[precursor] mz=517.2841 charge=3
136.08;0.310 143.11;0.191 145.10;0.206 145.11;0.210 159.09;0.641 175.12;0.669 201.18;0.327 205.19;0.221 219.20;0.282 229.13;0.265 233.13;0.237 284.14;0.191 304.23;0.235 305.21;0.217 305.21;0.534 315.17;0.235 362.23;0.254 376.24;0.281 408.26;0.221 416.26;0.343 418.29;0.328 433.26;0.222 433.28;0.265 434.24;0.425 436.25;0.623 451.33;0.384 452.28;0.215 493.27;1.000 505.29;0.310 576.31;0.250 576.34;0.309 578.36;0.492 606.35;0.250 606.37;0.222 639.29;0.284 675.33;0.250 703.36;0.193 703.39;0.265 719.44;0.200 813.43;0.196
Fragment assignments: 175.12: y1 | 305.21: whole tag | 408.26: a1 | 416.26: y3 | 436.25: b1 | 493.27: b2 | 578.36: a3 | 606.35: b3 | 703.36: y6 | 719.44: b4
Matches:
  (itraq8)-MGLIQTADQLR, 0.99
Mods: an iTRAQ 8-plex tag on the N-terminus; Chemical formula: C59[13C]7H116N19[15N]O20S; Monoisotopic mass: 1548.8601 Da; Mass error: -19.1 ppm; Intensity explained: 35%; Cleavages seen: 7 of 10; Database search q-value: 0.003; Source protein: Tyrosine-protein phosphatase non-receptor type (PTPN1, A0ABI7ZI89); Organism: Felis catus; Observed mass: 1548.830 Da

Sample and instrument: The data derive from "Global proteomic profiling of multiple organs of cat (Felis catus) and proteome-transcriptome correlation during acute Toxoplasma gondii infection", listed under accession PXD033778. Sample species: Felis catus. Sample conditions: time: 7 days post-infection. The digesting enzyme was trypsin. Instrument = TripleTOF 5600.